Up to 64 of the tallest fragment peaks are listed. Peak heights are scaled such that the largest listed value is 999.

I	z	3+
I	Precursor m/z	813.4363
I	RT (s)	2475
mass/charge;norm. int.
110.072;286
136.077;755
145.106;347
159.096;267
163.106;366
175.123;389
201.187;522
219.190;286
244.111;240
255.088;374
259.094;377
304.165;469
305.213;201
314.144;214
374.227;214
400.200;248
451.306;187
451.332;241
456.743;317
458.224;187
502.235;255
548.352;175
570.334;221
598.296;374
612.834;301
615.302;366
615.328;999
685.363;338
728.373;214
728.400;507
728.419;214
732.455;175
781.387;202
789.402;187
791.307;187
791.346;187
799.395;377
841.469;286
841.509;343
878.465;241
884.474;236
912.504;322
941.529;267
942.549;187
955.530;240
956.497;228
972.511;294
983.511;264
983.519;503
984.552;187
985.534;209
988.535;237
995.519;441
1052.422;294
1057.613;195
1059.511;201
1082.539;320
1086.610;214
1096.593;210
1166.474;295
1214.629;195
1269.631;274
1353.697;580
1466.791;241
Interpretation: (+304.21)-HAGN(+0.98)NLAIQEIMILPTGANR [likely, 70%] or (+304.21)-HAGNN(+0.98)LAIQEIMILPTGANR [unlikely, 30%]
Measured neutral mass: 2437.287 Da
Marked peaks, taking the likeliest candidate: 110.072 H immonium; 305.213 tag ion; 400.200 b5²⁺; 456.743 b6²⁺; 502.235 internal-QEIM; 570.334 b3; 598.296 y6-NH3; 612.834 b9²⁺; 615.328 y6; 685.363 b4; 728.400 y7; 781.387 b5-H2O; 799.395 b5; 912.504 b14²⁺; 972.511 y9; 983.519 b7; 1096.593 b8; 1353.697 b10; 1466.791 b11

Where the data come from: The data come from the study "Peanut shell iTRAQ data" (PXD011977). The sample derives from Arachis hypogaea. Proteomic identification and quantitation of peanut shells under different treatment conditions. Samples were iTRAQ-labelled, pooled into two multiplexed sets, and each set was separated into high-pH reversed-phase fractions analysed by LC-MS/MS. Sample details: run type: fraction series; material: shell; extract: high-pH reversed-phase peptide fraction; itraq channels: mixed treatment conditions. The peptides come from proteins digested with trypsin. The measurements were made on TripleTOF 5600.